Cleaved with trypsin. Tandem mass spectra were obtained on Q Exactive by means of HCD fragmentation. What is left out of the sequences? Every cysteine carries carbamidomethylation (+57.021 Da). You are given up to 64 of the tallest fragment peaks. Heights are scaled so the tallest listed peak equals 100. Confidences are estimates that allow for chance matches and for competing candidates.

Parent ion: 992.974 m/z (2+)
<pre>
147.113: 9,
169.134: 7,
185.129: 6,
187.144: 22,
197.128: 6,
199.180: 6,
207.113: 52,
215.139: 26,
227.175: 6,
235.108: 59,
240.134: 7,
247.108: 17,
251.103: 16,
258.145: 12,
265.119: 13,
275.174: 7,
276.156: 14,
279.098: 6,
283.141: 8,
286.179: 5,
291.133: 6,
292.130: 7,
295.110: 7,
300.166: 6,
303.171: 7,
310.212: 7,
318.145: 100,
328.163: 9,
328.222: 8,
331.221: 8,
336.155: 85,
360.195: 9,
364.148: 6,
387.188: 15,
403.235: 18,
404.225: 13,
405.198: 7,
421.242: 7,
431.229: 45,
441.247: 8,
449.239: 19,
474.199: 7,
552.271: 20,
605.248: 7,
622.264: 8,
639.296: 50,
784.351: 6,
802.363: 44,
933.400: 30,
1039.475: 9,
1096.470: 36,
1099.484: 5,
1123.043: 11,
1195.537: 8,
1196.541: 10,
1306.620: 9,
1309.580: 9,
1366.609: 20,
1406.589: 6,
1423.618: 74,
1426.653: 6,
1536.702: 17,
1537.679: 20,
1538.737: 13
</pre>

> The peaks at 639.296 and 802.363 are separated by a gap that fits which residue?
The spacing comes out at 163.067. That corresponds to tyrosine (Y), residue mass 163.063.

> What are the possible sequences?
AYTLLGGNVYMYSFEEK
Confidence in the match: secure, 99%

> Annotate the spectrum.
m/z 147.113: y1
m/z 187.144: int(TL-CO)
m/z 197.128: int(TL-H2O)
m/z 199.180: int(LL-CO)
m/z 207.113: a2
m/z 215.139: int(TL)
m/z 227.175: int(LL)
m/z 235.108: b2
m/z 247.108: int(YT-H2O)
m/z 251.103: int(YS)
m/z 258.145: y2-H2O
m/z 265.119: int(YT)
m/z 276.156: y2
m/z 295.110: int(YM)
m/z 310.212: int(TLL-H2O)
m/z 318.145: b3-H2O
m/z 328.163: int(GGNV)
m/z 328.222: int(TLL)
m/z 336.155: b3
m/z 364.148: int(SFE)
m/z 387.188: y3-H2O
m/z 405.198: y3
m/z 421.242: a4
m/z 431.229: b4-H2O
m/z 449.239: b4
m/z 552.271: y4
m/z 639.296: y5
m/z 784.351: y6-H2O
m/z 802.363: y6
m/z 933.400: y7
m/z 1096.470: y8
m/z 1195.537: y9
m/z 1196.541: y9 M+1
m/z 1309.580: y10
m/z 1366.609: y11
m/z 1406.589: y12-NH3
m/z 1423.618: y12
m/z 1536.702: y13

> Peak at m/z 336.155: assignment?
m/z 336.155 is labelled b3, which refers to the first 3 residues (AYT), charge 1+.